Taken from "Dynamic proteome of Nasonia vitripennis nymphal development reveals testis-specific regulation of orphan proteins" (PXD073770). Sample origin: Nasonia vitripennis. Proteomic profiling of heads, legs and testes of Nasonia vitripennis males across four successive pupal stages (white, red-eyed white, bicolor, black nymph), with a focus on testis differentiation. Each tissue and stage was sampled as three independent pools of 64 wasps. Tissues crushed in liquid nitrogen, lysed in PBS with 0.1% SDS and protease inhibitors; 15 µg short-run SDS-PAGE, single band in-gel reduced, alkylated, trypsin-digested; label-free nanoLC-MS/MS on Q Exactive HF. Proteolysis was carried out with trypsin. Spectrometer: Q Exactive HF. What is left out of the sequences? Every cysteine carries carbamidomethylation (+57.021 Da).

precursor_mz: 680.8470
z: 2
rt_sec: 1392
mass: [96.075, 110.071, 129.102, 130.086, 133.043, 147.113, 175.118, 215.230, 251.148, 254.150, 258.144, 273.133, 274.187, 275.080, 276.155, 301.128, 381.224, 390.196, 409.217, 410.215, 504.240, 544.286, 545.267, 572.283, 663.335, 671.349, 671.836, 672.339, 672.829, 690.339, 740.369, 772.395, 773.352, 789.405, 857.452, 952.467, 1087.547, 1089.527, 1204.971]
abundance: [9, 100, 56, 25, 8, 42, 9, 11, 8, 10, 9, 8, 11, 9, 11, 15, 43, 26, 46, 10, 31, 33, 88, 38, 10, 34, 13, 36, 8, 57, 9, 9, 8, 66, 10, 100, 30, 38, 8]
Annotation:
mz,ion
147.113,y(1)+ +K
276.155,y(2)+ +E
390.196,y(3)+ +N
504.240,y(4)+ +N
690.339,y(6)+ +SV
789.405,y(7)+ +V
952.467,y(8)+ +Y
1089.527,y(9)+ +H
545.267,y(9)++
409.217,b(4)+
572.283,b(5)+ +Y
671.349,b(6)+ +V
857.452,b(8)+ +SV
129.102,y(1)-H2O+
130.086,y(1)-NH3+
258.144,y(2)-H2O+
254.150,b(3)-H2O+
740.369,b(7)-H2O+
381.224,a(4)+
544.286,a(5)+
671.836,parent-H2O++
251.148,int IH
273.133,int HY-CO
301.128,int HY
110.071,imm(H)
Ranking: {"GTIHYVSVNNEK": 0.99}
Modified residues: none
Molecular formula: C59H93N17O20
Error: +0.9 ppm
Backbone bonds with an ion: 8 of 11
Stretches of unproven order: G1-I3, S7-V8